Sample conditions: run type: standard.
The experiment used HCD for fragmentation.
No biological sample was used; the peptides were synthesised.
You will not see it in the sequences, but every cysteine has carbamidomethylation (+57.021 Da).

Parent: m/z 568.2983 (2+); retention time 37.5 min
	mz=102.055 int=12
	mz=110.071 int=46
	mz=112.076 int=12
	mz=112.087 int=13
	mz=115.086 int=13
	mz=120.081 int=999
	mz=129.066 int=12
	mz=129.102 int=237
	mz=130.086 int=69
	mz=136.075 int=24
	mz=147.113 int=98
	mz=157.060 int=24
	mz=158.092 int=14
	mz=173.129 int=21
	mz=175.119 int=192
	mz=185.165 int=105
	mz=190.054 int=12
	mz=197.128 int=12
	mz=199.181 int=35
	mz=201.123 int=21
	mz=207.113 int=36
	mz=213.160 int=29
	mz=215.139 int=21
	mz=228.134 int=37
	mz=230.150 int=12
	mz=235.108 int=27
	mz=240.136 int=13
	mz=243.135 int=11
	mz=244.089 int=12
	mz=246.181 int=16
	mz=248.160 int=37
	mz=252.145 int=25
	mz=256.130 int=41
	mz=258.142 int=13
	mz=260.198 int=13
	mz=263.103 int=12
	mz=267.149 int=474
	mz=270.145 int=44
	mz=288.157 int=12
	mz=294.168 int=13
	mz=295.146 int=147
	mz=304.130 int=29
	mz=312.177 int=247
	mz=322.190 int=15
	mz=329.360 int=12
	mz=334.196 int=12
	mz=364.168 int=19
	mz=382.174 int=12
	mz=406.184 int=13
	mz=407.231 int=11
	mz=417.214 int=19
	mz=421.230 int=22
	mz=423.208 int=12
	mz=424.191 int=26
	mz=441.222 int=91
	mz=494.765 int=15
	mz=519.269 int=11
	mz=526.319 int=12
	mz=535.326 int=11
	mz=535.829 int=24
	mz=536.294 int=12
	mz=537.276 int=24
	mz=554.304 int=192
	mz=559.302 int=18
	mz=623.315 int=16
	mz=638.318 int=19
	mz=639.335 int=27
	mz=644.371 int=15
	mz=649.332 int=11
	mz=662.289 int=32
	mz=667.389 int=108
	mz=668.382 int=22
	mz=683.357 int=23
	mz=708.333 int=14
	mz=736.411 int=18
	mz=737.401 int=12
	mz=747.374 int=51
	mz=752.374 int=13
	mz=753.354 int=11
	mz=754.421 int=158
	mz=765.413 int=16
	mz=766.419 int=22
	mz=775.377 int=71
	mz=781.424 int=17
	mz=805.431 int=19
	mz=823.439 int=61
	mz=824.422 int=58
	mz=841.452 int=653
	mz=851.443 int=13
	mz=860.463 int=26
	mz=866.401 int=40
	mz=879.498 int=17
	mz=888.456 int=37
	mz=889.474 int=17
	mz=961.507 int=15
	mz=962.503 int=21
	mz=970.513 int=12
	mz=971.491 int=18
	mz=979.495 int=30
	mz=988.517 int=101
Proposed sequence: FFSSLLEHR - 0.99
Modified residues: none
Theoretical neutral mass: 1134.5822 Da
Explained intensity: 70%
Backbone bonds with an ion: 8 of 8
Observed mass: 1134.582 Da
Order not fixed by the main ion series: none
What each peak is:
| m/z | ion |
|---|---|
| 175.12 | y1 |
| 312.18 | y2 |
| 441.22 | y3 |
| 554.30 | y4 |
| 667.39 | y5 |
| 334.20 | y5 2+ |
| 754.42 | y6 |
| 841.45 | y7 |
| 421.23 | y7 2+ |
| 988.52 | y8 |
| 494.77 | y8 2+ |
| 295.15 | b2 |
| 382.17 | b3 |
| 824.42 | b7 |
| 158.09 | y1-NH3 |
| 294.17 | y2-H2O |
| 423.21 | y3-H2O |
| 424.19 | y3-NH3 |
| 536.29 | y4-H2O |
| 537.28 | y4-NH3 |
| 736.41 | y6-H2O |
| 737.40 | y6-NH3 |
| 823.44 | y7-H2O |
| 970.51 | y8-H2O |
| 971.49 | y8-NH3 |
| 364.17 | b3-H2O |
| 267.15 | a2 |
| 173.13 | internal-SL-CO |
| 201.12 | internal-SL |
| 207.11 | internal-FS-CO |
| 215.14 | internal-LE-CO |
| 235.11 | internal-FS |
| 243.14 | internal-LE |
| 270.15 | internal-SSL-H2O |
| 288.16 | internal-SSL |
| 102.06 | imm. E |
| 110.07 | imm. H |
| 112.09 | imm. R-NH3 |
| 120.08 | imm. F |